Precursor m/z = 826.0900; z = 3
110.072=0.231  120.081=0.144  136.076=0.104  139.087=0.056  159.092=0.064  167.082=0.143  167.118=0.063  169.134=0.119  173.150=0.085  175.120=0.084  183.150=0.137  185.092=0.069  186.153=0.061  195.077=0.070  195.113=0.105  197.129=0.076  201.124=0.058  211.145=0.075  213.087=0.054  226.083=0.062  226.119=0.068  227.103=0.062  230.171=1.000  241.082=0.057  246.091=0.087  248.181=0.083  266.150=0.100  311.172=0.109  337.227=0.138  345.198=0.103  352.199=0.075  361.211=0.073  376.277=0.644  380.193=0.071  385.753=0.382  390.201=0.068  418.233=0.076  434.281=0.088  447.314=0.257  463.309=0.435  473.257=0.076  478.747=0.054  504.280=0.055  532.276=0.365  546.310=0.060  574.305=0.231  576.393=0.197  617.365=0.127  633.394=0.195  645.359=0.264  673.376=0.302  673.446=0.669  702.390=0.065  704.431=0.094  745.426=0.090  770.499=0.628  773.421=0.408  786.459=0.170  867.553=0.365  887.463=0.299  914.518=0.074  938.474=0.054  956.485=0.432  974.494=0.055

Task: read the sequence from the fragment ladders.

Neutral mass 2475.248 Da (precursor m/z 826.0900, 3+).

y ladder, starting at 19.018 for water plus a proton, read from the C-terminus:
y1 376.277: +357.259 = K(+229.16)
y2 463.309: +87.032 = S
y3 576.393: +113.084 = L/I
y4 673.446: +97.053 = P
y5 770.499: +97.053 = P
y6 867.553: +97.054 = P
Difference between MH+ and the last y ion: 1608.70 = residues not identified by this step

With a proton (1.007) as the starting point, the b ladder from the N-terminus reads:
b1 361.211: +360.204 = M with the terminal +229.16
b2 418.233: +57.022 = G
b3 532.276: +114.043 = N
b4 645.359: +113.083 = L/I
b5 773.421: +128.062 = Q
b6 887.463: +114.042 = N

Across the two ladders, b 887.463 to the complement of y 867.553: 722.25 = residues not identified by this step

From these steps alone: [+229.1629]-MGNLQN{722.25}PPPLSK[+229.1629]. Mass does not tell L from I, so L stands for either.

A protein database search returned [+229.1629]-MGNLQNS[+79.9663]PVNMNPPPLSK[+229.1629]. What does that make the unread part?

S[+79.9663]PVNMN accounts for the 722.25 gap (calc. 722.246).
Total: 2475.242 Da calculated, 2475.248 Da from the precursor.

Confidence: 99%
Labelled peaks:
376.277 → y1
463.309 → y2
576.393 → y3
673.446 → y4
337.227 → y4(2+)
770.499 → y5
385.753 → y5(2+)
867.553 → y6
434.281 → y6(2+)
361.211 → b1
418.233 → b2
532.276 → b3
645.359 → b4
773.421 → b5
887.463 → b6
956.485 → b7-H3PO4
504.280 → a3
617.365 → a4
745.426 → a5
167.118 → internal PP-CO
169.134 → internal PV-CO
183.150 → internal PL-CO
195.113 → internal PP
197.129 → internal PV
201.124 → internal LS
211.145 → internal PL
246.091 → internal NM
311.172 → internal PVN
230.171 → whole tag